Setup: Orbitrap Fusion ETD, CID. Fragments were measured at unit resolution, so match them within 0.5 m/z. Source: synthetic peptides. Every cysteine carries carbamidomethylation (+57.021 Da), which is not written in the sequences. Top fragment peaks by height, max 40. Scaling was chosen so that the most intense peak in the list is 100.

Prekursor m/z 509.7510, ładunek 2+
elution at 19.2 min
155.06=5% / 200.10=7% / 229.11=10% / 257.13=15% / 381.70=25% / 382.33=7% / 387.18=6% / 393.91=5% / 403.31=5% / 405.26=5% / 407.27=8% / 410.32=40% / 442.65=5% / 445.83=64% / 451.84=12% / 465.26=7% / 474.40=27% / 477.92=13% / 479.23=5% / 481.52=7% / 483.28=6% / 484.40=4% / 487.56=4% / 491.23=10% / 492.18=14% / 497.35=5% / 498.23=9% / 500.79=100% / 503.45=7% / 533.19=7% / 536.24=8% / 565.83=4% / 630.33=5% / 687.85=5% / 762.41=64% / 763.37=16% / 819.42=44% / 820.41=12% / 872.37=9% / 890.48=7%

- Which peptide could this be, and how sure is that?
  AGAGPEEM[Oxidation]LK
Chance of being right: 99%
Close rivals: none in contention

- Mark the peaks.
  407.27 y3
536.24 y4
762.41 y6
381.70 y6²⁺
819.42 y7
410.32 y7²⁺
890.48 y8
445.83 y8²⁺
474.40 y9²⁺
200.10 b3
257.13 b4
483.28 b6
872.37 b9
465.26 b6-H2O
229.11 a4
500.79 p-H2O²⁺
763.37 y6 iso1
820.41 y7 iso1

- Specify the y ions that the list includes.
  y3, y4, y6, y7, y8 and y9.

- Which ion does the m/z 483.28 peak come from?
  The m/z 483.28 peak is b6, meaning the first 6 residues (AGAGPE), charge 1+.